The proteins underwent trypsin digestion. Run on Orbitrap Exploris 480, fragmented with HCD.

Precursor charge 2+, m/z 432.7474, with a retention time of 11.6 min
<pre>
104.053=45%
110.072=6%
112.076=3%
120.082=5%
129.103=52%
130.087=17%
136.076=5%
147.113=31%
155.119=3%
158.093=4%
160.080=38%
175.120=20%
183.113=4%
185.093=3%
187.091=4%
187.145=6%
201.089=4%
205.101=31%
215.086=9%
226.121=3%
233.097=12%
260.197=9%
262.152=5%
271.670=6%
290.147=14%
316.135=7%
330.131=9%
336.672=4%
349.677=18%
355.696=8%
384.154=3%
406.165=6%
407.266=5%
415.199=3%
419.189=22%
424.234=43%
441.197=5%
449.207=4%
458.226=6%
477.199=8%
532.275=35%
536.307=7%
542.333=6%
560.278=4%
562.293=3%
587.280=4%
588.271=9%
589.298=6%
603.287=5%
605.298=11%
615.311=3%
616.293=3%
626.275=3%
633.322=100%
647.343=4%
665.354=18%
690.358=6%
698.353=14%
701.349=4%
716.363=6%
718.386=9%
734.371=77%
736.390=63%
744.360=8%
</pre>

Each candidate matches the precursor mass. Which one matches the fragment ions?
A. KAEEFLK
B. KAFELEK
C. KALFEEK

Candidate A: KAEEFLK. The number of matched b and y ions is 9 for A, 4 for B and 4 for C.

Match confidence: 99%
Fragment matches:
m/z 147.113: y1
m/z 260.197: y2
m/z 407.266: y3
m/z 536.307: y4
m/z 665.354: y5
m/z 736.390: y6
m/z 458.226: b4
m/z 605.298: b5
m/z 718.386: b6
m/z 129.103: y1-H2O
m/z 130.087: y1-NH3
m/z 647.343: y5-H2O
m/z 183.113: b2-NH3
m/z 441.197: b4-NH3
m/z 587.280: b5-H2O
m/z 588.271: b5-NH3
m/z 701.349: b6-NH3
m/z 424.234: precursor-NH3²⁺
m/z 330.131: internal AEE
m/z 406.165: internal EEF
m/z 477.199: internal AEEF
m/z 120.082: immonium F
Further peaks fit a co-eluting peptide: MTTLEDR, charge 2, m/z 433.21; its peaks: y1 175.120, b2 233.097, y2 290.147, y3 419.189, y4 532.275, y5 633.322, y6 734.371